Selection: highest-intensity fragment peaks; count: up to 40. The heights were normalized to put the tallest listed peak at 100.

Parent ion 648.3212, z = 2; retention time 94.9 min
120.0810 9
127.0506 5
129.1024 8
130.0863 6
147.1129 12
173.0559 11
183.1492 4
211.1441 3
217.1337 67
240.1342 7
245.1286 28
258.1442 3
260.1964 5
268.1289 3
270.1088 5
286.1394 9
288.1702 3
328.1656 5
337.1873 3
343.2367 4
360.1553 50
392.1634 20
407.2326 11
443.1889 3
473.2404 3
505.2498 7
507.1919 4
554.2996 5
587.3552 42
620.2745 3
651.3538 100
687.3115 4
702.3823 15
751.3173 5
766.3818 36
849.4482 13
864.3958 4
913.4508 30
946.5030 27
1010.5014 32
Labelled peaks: 147.11 -> y1; 260.20 -> y2; 407.23 -> y3; 554.30 -> y4; 651.35 -> y5; 766.38 -> y6; 913.45 -> y7; 1010.50 -> y8; 173.06 -> b2; 286.14 -> b3; 129.10 -> y1-H2O; 130.09 -> y1-NH3; 343.24 -> y3-CH4SO; 587.36 -> y5-CH4SO; 702.38 -> y6-CH4SO; 849.45 -> y7-CH4SO; 946.50 -> y8-CH4SO; 268.13 -> b3-H2O; 258.14 -> a3; 183.15 -> internal LP-CO; 211.14 -> internal LP; 217.13 -> internal PF-CO; 245.13 -> internal PF; 360.16 -> internal PFD; 392.16 -> internal PFM[+15.9949]; 473.24 -> internal DLPF; 505.25 -> internal PFM[+15.9949]I; 507.19 -> internal DPFM[+15.9949]; 751.32 -> internal PFDPFM[+15.9949]; 120.08 -> Imm-F
Match: GDLPFDPFM[+15.9949]IK
Probability: 99%
Alternatives: n/a
Calculated mass: 1294.6268 Da; Precursor error: +0.8 ppm; Backbone bonds with an ion: 9 of 10; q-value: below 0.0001

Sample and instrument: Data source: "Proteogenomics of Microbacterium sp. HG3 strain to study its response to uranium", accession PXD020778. Sample origin: Microbacterium sp. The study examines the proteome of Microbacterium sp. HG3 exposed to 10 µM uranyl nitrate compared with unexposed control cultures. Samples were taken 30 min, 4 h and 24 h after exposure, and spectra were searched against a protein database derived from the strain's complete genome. Sample conditions: strain: HG3. Digestion protease: trypsin. Instrument of acquisition: Q Exactive HF.